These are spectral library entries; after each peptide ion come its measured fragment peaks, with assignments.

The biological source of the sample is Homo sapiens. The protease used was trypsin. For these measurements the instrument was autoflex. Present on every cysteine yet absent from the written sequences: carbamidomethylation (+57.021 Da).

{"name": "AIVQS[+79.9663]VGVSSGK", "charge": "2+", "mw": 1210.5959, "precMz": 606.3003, "m_z": [830.434,534.284,514.242,1027.475,800.351,378.195,929.502,928.409,702.372,911.388,813.410,464.706,465.253,633.353,910.395,580.342,481.278,408.223,477.265,297.155,291.164,284.195,812.420,596.759,730.367,252.137,548.299,552.313,416.219,557.309,691.417,185.133,639.337,557.819,736.434,967.505,549.281,497.223,423.162,452.282,228.134,407.710,526.783,368.191,716.371,935.372,530.814,517.274,327.166,709.284,581.238,571.794,580.242,638.383,731.384,351.697,415.189,551.219,469.271,495.135,506.729,198.086,302.232,552.349], "rel": [1.000,0.762,0.651,0.650,0.615,0.556,0.464,0.406,0.396,0.333,0.322,0.307,0.287,0.216,0.199,0.164,0.157,0.112,0.111,0.110,0.106,0.103,0.098,0.088,0.088,0.075,0.072,0.061,0.059,0.059,0.058,0.055,0.054,0.054,0.053,0.053,0.053,0.051,0.049,0.048,0.048,0.047,0.045,0.044,0.044,0.044,0.042,0.041,0.041,0.041,0.040,0.040,0.040,0.039,0.038,0.038,0.038,0.038,0.038,0.038,0.038,0.037,0.036,0.036], "ion": ["y9-H3PO4","y6","y10²⁺","y10","y8","y4","y10-H3PO4","y9","y8-H3PO4","y9-NH3","","y9²⁺","y10-H3PO4²⁺","y7","y9-H2O","b6-H3PO4","b5-H3PO4","","y5","","y3","b3","","","","","","","","prec-H3PO4²⁺","","","","","b8-H3PO4","","","","int(S[+79.9663]VGV)","","int(VQ)","","","","","","","","","","","","","","","","","","","","","","",""]}
ID confidence: very high, 99%

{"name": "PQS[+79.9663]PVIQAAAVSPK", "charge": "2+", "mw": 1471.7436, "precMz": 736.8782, "m_z": [393.116,884.517,771.433,1080.640,575.331,688.385,687.886,331.194,643.376,589.231,702.320,501.301,1149.657,651.380,728.366,295.137,244.166,639.361,572.343,604.344,732.404,819.465,540.823,945.507,226.119,720.405,688.348,430.266,561.235,983.592,901.412,266.151,463.264,649.362,675.333,679.375,830.377,837.484,1044.494,630.862,491.264,697.393,278.112,674.320,578.328,1248.644,384.220,1229.598,590.242,727.870,1143.559,1247.629,754.412,451.714,687.909,486.734,994.571,365.124,972.464,751.450,875.474,1045.579,342.170,490.262], "rel": [1.000,0.869,0.739,0.704,0.681,0.582,0.533,0.471,0.438,0.340,0.333,0.328,0.296,0.256,0.252,0.252,0.235,0.230,0.230,0.217,0.216,0.179,0.170,0.167,0.163,0.152,0.152,0.149,0.133,0.132,0.132,0.129,0.126,0.125,0.122,0.121,0.120,0.118,0.118,0.116,0.112,0.110,0.108,0.106,0.104,0.104,0.097,0.095,0.093,0.092,0.092,0.089,0.083,0.078,0.078,0.078,0.078,0.077,0.076,0.074,0.074,0.073,0.071,0.070], "ion": ["b3","y9","y8","y11","y12-H3PO4²⁺","prec-H3PO4²⁺ 13C","prec-H3PO4²⁺","y3","y7","b5","b6","y5","y12-H3PO4","","prec-NH3²⁺","b3-H3PO4","y2","y13-H3PO4²⁺","y6","b6-H3PO4","b7-H3PO4","","y11²⁺","b10-H3PO4","b2","","y13²⁺","y4","","y10","b8","","","","","","b7","","","","b5-H3PO4","","","","","","int(IQAA)","b12","","prec-H2O²⁺","","y12","y8-NH3","","","","","a3","b9","","","","",""]}
ID confidence: very high, 99%